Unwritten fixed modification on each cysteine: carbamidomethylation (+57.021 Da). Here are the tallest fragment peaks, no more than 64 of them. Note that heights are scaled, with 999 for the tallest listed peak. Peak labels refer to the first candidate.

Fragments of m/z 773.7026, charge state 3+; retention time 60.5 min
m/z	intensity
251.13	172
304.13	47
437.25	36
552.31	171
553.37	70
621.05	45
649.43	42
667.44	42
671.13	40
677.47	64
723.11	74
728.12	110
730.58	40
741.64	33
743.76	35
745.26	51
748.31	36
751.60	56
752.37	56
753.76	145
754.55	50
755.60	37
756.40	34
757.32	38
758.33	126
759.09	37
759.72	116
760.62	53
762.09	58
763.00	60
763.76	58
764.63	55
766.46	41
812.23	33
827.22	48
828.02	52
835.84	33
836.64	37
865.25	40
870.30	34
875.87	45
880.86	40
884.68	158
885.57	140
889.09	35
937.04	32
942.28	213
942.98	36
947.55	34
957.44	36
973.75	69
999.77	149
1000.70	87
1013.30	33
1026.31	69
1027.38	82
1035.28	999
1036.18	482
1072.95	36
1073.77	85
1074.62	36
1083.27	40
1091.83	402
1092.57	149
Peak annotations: -
Ranked matches: not identified
Precursor neutral mass: 2318.086 Da

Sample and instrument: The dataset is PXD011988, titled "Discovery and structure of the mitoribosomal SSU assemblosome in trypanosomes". Taxonomy: Trypanosoma brucei brucei TREU927. The enzyme used for digestion was trypsin. These spectra were measured on LTQ Orbitrap Elite. Fragments were measured at unit resolution, so match them within 0.5 m/z.